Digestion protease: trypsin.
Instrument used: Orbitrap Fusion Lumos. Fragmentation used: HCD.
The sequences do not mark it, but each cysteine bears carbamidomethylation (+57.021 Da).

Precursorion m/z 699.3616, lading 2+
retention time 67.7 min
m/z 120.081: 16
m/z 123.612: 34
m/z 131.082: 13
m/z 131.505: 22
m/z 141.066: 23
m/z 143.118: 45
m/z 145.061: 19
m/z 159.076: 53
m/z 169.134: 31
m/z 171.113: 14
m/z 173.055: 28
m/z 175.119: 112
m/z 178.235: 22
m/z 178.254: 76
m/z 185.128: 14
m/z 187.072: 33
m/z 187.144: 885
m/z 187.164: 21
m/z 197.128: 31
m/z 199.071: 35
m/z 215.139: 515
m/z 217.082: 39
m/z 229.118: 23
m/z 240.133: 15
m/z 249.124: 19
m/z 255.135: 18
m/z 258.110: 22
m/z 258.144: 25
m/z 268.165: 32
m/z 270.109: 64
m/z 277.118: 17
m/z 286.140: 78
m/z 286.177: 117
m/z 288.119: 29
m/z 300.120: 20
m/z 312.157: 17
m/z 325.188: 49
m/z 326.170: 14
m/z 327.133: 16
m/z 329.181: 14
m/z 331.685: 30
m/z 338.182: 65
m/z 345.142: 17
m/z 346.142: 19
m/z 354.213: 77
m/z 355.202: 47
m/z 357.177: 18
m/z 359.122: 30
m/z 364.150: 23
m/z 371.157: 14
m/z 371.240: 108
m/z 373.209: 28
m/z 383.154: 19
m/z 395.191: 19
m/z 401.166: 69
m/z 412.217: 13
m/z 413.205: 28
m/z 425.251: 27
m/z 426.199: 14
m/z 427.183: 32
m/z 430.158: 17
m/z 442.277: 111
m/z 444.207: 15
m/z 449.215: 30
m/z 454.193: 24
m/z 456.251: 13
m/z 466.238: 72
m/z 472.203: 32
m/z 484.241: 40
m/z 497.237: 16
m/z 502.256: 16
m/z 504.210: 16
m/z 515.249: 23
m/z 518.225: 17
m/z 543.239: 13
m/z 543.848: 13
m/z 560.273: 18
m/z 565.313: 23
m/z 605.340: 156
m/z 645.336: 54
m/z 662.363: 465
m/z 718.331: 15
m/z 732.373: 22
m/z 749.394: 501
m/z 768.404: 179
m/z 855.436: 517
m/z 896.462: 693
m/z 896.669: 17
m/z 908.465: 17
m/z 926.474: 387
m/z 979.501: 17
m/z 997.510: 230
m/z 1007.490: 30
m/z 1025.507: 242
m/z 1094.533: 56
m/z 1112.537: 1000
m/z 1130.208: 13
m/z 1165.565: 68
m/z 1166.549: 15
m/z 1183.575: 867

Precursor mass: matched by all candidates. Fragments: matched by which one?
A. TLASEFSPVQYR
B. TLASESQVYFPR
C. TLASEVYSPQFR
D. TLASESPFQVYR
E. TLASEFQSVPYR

A fits best.

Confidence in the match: fairly confident
Marked peaks: 175.119 [y1], 338.182 [y2], 466.238 [y3], 565.313 [y4], 662.363 [y5], 749.394 [y6], 896.462 [y7], 1025.507 [y8], 1112.537 [y9], 1183.575 [y10], 215.139 [b2], 286.177 [b3], 373.209 [b4], 502.256 [b5], 449.215 [y3-NH3], 645.336 [y5-NH3], 732.373 [y6-NH3], 1007.490 [y8-H2O], 1094.533 [y9-H2O], 1165.565 [y10-H2O], 1166.549 [y10-NH3], 197.128 [b2-H2O], 268.165 [b3-H2O], 355.202 [b4-H2O], 484.241 [b5-H2O], 187.144 [a2], 131.082 [int(AS-CO)], 141.066 [int(AS-H2O)], 159.076 [int(AS)], 185.128 [int(LA)], 199.071 [int(SE-H2O)], 217.082 [int(SE)], 249.124 [int(EF-CO)], 270.109 [int(ASE-H2O)], 277.118 [int(EF)], 288.119 [int(ASE)], 325.188 [int(PVQ)], 346.142 [int(SEF-H2O)], 364.150 [int(SEF)], 412.217 [int(SPVQ)], 120.081 [Imm-F]